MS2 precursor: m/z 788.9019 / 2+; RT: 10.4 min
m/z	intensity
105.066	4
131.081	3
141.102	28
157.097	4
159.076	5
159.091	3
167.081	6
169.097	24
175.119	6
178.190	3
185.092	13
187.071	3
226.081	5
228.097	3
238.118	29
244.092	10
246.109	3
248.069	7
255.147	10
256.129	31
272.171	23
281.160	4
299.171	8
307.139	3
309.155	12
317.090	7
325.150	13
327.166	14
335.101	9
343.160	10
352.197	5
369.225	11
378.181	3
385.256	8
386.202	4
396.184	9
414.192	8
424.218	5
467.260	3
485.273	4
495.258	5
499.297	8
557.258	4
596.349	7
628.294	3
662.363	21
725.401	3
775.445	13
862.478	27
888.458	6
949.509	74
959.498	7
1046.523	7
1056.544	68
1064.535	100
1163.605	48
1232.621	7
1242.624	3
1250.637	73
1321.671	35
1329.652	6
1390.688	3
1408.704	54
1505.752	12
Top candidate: APSASVDSSLYNLPR
Confidence in the match: 99%
Modifications: none | Molecular formula: C68H109N19O24 | Monoisotopic mass: 1575.7893 Da | Precursor error: -0.0 ppm | Bonds covered: 14 of 14 | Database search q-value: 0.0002 | Neutral mass: 1575.789 Da | Residues the ladder does not order: none
Fragment matches: internal SA-CO at 131.081, a2 at 141.102, internal PS-CO at 157.097, internal SA at 159.076, internal PS-H2O at 167.081, b2 at 169.097, y1 at 175.119, internal PS at 185.092, internal SAS-H2O at 228.097, b3-H2O at 238.118, internal SAS at 246.109, y2-NH3 at 255.147, b3 at 256.129, y2 at 272.171, a4 at 299.171, b4-H2O at 309.155, b4 at 327.166, internal PSAS at 343.160, y3 at 385.256, b5-H2O at 396.184, b6-H2O at 495.258, y4 at 499.297, internal PSASVD at 557.258, b7 at 628.294, y5 at 662.363, y6 at 775.445, y7 at 862.478, y8 at 949.509, y9-H2O at 1046.523, y9 at 1064.535, y10 at 1163.605, y11-H2O at 1232.621, y11 at 1250.637, y12 at 1321.671, y13-H2O at 1390.688, y13 at 1408.704, y14 at 1505.752

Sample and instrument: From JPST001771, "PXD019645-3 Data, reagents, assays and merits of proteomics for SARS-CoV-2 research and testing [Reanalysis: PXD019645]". The sample: material: cells. Cleaved with trypsin. The mass spectrometer was Orbitrap Fusion Lumos.